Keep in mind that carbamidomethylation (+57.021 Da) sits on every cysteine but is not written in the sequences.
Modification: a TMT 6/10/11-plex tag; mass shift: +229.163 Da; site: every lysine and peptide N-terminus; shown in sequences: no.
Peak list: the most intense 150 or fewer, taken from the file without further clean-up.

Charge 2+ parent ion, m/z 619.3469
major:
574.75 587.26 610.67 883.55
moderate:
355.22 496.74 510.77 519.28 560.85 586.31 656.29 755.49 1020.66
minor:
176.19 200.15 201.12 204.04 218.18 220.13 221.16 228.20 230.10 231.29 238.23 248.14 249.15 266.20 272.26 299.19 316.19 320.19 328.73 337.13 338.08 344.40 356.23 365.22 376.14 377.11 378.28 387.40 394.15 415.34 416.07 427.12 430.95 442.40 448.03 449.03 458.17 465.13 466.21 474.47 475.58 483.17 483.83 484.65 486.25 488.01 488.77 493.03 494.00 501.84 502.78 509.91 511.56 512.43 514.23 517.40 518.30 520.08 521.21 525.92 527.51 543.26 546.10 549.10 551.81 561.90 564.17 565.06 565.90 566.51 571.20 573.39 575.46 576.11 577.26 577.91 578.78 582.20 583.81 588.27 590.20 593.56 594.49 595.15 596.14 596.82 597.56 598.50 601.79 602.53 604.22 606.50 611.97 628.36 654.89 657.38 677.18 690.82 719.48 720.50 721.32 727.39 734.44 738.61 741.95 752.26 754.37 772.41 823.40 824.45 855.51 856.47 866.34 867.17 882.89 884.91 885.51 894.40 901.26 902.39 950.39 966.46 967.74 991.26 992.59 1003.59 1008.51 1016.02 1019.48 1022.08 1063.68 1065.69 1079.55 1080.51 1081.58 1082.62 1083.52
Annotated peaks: 218.18 = y2 +QA, 355.22 = y3 +H, 483.17 = y4 +Q, 582.20 = y5 +V, 344.40 = b1 +N, 486.25 = b3 +AA, 543.26 = b4 +G, 656.29 = b5 +L, 755.49 = b6 +V, 883.55 = b7 +Q, 1020.66 = b8 +H, 510.77 = b8++, 574.75 = b9++ +Q, 200.15 = y2-H2O, 465.13 = y4-H2O, 466.21 = y4-NH3, 855.51 = a7, 610.67 = precursor-H2O++, 356.23 = y3 iso1, 657.38 = b5 iso1
Assignment: NAAGLVQHQA
Assignment confidence: high, 99%
Chemical formula: C50[13C]4H89N16[15N]O16
Calculated monoisotopic mass: 1236.6778 Da
Bonds covered: 8 of 9
Protein: C2H2-type domain-containing protein (PAPYR_4384, A0ABQ8UMF1)
Residues: 176-185
Taxon: Paratrimastix pyriformis
Cleavage: one end was not made by the enzyme
Order not shown by the fragments: none

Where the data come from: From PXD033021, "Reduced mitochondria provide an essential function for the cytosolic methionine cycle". Sample origin: Paratrimastix pyriformis. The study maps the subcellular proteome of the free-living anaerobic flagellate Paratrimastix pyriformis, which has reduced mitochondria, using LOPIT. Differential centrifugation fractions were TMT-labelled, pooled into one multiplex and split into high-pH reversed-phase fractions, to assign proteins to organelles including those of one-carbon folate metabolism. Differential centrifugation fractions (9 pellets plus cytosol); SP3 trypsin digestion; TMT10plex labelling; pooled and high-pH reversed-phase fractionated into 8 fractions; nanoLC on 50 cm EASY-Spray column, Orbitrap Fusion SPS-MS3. Conditions of this sample: material: cells; tmt channels: differential centrifugation subcellular fractions (LOPIT). The protease here was trypsin. How were the spectra acquired? On Orbitrap Fusion, using CID. Fragment tolerance: 0.5 m/z.